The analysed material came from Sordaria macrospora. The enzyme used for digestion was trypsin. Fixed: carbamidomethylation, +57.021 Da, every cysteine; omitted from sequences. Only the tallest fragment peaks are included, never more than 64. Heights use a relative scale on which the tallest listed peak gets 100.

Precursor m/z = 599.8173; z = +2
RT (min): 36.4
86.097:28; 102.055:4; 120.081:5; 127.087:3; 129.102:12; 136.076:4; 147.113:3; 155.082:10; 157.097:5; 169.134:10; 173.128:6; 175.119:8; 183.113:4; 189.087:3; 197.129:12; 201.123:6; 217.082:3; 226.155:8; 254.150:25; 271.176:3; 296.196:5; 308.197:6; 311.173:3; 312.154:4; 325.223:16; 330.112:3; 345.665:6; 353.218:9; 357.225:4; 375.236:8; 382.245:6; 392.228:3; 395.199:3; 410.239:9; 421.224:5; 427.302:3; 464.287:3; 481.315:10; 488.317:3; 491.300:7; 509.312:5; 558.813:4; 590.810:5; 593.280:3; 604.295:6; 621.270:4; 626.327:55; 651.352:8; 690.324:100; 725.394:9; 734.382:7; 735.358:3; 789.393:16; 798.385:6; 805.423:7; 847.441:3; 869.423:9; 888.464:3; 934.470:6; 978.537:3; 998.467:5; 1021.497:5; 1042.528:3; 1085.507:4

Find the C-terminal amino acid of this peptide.
Arginine, written R.

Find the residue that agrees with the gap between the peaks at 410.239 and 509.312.
The gap comes to 99.073. The residue that fits is valine (V), residue mass 99.068.

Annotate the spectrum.
mz,ion
129.102,a2
157.097,b2
175.119,y1
254.150,internal VGP
296.196,internal PVV
311.173,b4
345.665,y6^2
353.218,internal VGPV
357.225,y3-CH4SO
382.245,a5
392.228,b5-H2O
395.199,y7^2
410.239,b5
421.224,y3
481.315,a6
491.300,b6-H2O
509.312,b6
590.810,precursor-H2O^2
593.280,y5
626.327,y6-CH4SO
690.324,y6
725.394,y7-CH4SO
789.393,y7
888.464,y8
978.537,y10-CH4SO
1042.528,y10

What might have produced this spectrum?
GVGPVVPGDVM(ox)R
Confidence in the match: confident
Not ruled out: none close

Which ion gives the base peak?
The peak at m/z 690.324 comes from y6, that is, the last 6 residues (PGDVMR), charge 1+.

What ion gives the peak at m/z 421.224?
Ion: y3. m/z: 421.224. Corresponds to the last 3 residues (VMR), charge 1+.